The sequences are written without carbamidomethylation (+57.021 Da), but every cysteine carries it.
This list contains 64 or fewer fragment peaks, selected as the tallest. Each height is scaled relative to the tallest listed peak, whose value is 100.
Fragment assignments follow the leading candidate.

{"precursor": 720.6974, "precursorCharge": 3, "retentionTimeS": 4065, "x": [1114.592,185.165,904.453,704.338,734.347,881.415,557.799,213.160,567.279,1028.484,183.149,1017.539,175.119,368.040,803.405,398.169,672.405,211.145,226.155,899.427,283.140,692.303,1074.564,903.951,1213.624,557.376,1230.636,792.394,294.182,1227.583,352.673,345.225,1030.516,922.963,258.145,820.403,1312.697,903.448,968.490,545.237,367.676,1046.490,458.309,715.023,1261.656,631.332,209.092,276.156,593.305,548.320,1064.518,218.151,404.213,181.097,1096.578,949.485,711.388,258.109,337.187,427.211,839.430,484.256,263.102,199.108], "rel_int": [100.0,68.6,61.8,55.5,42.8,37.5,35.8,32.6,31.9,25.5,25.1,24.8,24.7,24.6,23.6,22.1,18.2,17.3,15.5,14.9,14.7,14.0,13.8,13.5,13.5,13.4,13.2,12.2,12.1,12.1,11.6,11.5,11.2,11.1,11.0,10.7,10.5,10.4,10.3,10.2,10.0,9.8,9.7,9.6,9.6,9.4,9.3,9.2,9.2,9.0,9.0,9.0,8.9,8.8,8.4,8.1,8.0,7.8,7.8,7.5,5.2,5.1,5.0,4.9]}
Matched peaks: 276.156 [y2 +EK] | 404.213 [y3 +Q] | 567.279 [y4 +Y] | 704.338 [y5 +H] | 352.673 [y5(2+)] | 803.405 [y6 +V] | 904.453 [y7 +T] | 1017.539 [y8 +L] | 1114.592 [y9 +P] | 557.799 [y9(2+)] | 1261.656 [y10 +F] | 631.332 [y10(2+)] | 903.448 [y15(2+)] | 899.427 [b8] | 1046.490 [b9 +F] | 258.145 [y2-H2O] | 1096.578 [y9-H2O] | 209.092 [b2-H2O] | 337.187 [b3-H2O] | 734.347 [b7-H2O] | 367.676 [b7-H2O(2+)] | 881.415 [b8-H2O] | 1028.484 [b9-H2O] | 199.108 [a2] | 715.023 [parent-NH3(3+)] | 183.149 [internal-PL-CO] | 211.145 [internal-PL] | 226.155 [internal-PK] | 258.109 [internal-QE] | 263.102 [internal-DF] | 283.140 [internal-PGQ] | 398.169 [internal-PGQD] | 545.237 [internal-PGQDF] | 548.320 [internal-PLTVH] | 692.303 [internal-PGQDFF] | 711.388 [internal-PLTVHY] | 903.951 [y15(2+)+i]
First choice: EPKPGQDFFPLTVHYQEK
Confidence: firm, 99%
Next best: n/a
Modifications: none
Formula: C101H146N24O29
Monoisotopic mass: 2159.0688 Da
Precursor error: +0.7 ppm
Matched intensity: 65%
Protein: Polyribonucleotide nucleotidyltransferase (pnp, A1B5P9)
Location: 49-66
Protein's organism: Paracoccus denitrificans
Neutral mass: 2159.070 Da

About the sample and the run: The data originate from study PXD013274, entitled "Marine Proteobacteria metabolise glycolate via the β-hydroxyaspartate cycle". Taxonomy: Paracoccus denitrificans PD1222. Sample details: strain: PD1222; material: cells; time: mid-exponential phase; extract: SDS lysate, tryptic peptides (SP3). Cleavage enzyme: trypsin. Spectrometer: Q Exactive.